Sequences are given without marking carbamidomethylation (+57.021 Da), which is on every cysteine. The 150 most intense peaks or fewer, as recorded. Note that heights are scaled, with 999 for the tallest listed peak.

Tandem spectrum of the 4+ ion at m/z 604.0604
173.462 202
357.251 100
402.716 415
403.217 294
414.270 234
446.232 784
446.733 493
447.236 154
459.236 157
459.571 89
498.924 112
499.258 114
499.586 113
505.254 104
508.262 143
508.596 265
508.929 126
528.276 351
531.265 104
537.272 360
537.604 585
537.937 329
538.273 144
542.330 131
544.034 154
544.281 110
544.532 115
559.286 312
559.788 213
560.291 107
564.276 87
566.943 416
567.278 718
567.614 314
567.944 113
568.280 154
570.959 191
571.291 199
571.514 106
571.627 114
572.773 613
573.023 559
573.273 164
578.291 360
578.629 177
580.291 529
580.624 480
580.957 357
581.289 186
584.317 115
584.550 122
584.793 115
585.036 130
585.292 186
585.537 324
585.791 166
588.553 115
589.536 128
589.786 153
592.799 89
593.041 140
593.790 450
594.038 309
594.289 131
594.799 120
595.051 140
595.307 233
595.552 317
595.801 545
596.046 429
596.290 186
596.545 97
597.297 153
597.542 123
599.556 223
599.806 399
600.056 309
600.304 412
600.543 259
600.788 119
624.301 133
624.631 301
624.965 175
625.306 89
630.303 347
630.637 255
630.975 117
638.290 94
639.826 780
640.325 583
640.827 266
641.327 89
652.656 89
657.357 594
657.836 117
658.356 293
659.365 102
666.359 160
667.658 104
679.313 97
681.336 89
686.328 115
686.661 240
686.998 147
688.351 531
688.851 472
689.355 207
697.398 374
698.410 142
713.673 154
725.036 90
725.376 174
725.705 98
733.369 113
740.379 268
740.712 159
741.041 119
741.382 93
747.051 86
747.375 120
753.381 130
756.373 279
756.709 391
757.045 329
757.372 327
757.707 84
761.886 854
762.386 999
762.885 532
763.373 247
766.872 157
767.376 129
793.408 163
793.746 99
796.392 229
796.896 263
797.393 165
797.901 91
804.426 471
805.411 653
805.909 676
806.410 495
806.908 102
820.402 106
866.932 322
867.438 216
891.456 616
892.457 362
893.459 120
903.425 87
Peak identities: 357.25: y3 | 414.27: y4 | 542.33: y5 | 657.36: y6 | 804.43: y7 | 402.72: y7++ | 891.46: y8 | 446.23: y8++ | 697.40: b7 | 639.83: b12++ | 688.35: b13++ | 459.24: b13+++ | 761.89: b14++ | 508.26: b14+++ | 537.27: b15+++ | 624.63: b17+++ | 686.33: b19+++ | 756.37: b21+++ | 559.29: y10-H2O++ | 624.30: y11-NH3++ | 796.39: b15-H2O++ | 796.90: b15-NH3++ | 599.56: prec-H2O++++ | 599.81: prec-NH3++++ | 403.22: y7++ 13C | 446.73: y8++ 13C | 447.24: y8++ 13C2 | 459.57: b13+++ 13C | 537.60: b15+++ 13C | 537.94: b15+++ 13C2 | 538.27: b15+++ 13C3 | 559.79: y10-H2O++ 13C | 560.29: y10-H2O++ 13C2 | 600.06: prec-NH3++++ 13C | 600.30: prec-NH3++++ 13C2 | 624.97: b17+++ 13C | 625.31: b17+++ 13C2 | 640.33: b12++ 13C | 640.83: b12++ 13C2 | 641.33: b12++ 13C3 | 658.36: y6 13C | 659.37: y6 13C2 | 686.66: b19+++ 13C | 687.00: b19+++ 13C2 | 688.85: b13++ 13C | 689.36: b13++ 13C2 | 756.71: b21+++ 13C | 757.05: b21+++ 13C2 | 762.39: b14++ 13C | 762.89: b14++ 13C2 | 797.39: b15-NH3++ 13C | 797.90: b15-NH3++ 13C2 | 892.46: y8 13C | 893.46: y8 13C2
Hits: {"IRGAALDVHESEPFSFS[Formyl]QGPLK": 0.40}
Measured neutral mass: 2412.212 Da

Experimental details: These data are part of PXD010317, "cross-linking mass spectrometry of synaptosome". The sample derives from Mus musculus. Cross-linking mass spectrometry with the MS-cleavable cross-linker DSSO was used to map protein-protein interactions and complex architecture in synaptosome and microsome fractions from mouse hippocampus and cerebellum. Each preparation was fractionated by strong cation exchange and the later, higher-charged fractions were analysed by LC-MS. Digestion of the proteins employed trypsin. Instrument: LTQ Orbitrap Elite, CID.